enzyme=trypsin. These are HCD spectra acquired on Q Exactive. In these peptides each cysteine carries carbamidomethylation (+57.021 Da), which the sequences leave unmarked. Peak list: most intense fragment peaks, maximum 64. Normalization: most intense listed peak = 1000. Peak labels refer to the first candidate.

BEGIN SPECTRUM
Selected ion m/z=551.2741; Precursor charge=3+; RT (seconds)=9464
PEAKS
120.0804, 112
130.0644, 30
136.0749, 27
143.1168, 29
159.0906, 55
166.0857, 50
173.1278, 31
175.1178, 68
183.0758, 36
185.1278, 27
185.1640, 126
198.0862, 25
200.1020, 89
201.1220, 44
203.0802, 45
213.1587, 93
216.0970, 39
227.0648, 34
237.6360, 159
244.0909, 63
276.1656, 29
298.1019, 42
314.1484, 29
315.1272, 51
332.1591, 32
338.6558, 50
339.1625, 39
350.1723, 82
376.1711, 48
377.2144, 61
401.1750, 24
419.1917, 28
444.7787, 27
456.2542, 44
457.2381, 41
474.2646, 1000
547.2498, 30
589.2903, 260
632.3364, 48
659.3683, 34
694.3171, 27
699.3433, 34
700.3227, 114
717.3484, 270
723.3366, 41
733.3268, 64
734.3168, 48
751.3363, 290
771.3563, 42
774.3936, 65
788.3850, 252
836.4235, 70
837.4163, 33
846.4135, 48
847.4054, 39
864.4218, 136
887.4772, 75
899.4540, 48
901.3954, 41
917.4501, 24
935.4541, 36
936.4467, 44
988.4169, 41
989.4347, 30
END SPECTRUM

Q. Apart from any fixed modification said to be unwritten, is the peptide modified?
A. Modifications to report: none.

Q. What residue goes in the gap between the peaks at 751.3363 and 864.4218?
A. They sit 113.0855 apart, and that matches leucine or isoleucine (L/I) (residue mass 113.0841).

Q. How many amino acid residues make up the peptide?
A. 15 amino acid residues.

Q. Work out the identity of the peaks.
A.
mz,ion
175.1178,y1
276.1656,y2
377.2144,y3
474.2646,y4
237.6360,y4++
589.2903,y5
717.3484,y6
788.3850,y7
332.1591,b3
694.3171,b6
751.3363,b7
864.4218,b8
935.4541,b9
456.2542,y4-H2O
457.2381,y4-NH3
699.3433,y6-H2O
700.3227,y6-NH3
350.1723,y6-H2O++
771.3563,y7-NH3
314.1484,b3-H2O
733.3268,b7-H2O
734.3168,b7-NH3
846.4135,b8-H2O
917.4501,b9-H2O
836.4235,a8
185.1278,int(LA)
198.0862,int(SQ-H2O)
200.1020,int(AQ)
216.0970,int(SQ)
244.0909,int(QD)
315.1272,int(AQD)
419.1917,int(PSFS)
547.2498,int(PSFSQ)
120.0804,Imm-F

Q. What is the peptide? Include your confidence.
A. FPSFSQGLAQDPTTR
Match probability: 99%

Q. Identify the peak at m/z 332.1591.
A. m/z 332.1591 is assigned as b3, that is, the first 3 residues (FPS), charge 1+.

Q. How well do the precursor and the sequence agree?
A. The calculated value is m/z 551.2740, and the resulting error is +0.2 ppm.

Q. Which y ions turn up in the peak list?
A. y1, y2, y3, y4, y5, y6 and y7.

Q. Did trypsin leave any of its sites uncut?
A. Missed cleavages: none.